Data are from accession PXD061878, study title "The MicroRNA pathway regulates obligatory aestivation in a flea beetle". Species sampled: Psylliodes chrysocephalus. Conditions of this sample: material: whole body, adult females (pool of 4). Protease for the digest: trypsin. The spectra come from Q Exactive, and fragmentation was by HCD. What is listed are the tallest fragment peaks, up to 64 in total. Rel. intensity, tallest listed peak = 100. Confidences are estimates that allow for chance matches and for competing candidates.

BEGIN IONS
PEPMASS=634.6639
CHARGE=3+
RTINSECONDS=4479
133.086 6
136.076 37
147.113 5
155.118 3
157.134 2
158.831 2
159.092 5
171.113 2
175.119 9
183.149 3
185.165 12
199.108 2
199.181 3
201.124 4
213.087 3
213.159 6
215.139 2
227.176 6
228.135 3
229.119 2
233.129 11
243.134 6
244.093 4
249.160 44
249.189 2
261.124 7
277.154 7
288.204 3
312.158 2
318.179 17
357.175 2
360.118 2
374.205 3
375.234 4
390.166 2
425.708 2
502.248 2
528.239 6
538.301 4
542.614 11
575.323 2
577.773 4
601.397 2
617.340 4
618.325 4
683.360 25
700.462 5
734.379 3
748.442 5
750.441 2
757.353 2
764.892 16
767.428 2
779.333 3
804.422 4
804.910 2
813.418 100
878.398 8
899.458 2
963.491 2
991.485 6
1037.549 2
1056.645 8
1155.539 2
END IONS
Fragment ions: 136.076 Imm-Y; 175.119 y_1; 185.165 internal-VL-CO; 201.124 internal-LS; 213.159 internal-VL; 233.129 internal-PY-CO; 249.160 a_2; 261.124 internal-PY; 277.154 b_2; 318.179 y_5++; 374.205 b_3; 375.234 y_3; 538.301 y_4; 542.614 y_14+++; 617.340 y_5-H2O; 618.325 y_5-NH3; 683.360 y_12++; 748.442 y_6; 764.892 y_13++; 804.422 y_14-H2O++; 804.910 y_14-NH3++; 813.418 y_14++
Peptide matches:
* YIPYGPVNEVLPYLSR, carrying a sodium ion in place of a proton (+21.982 Da) at an undetermined site	90%
Precursor neutral mass: 1900.970 Da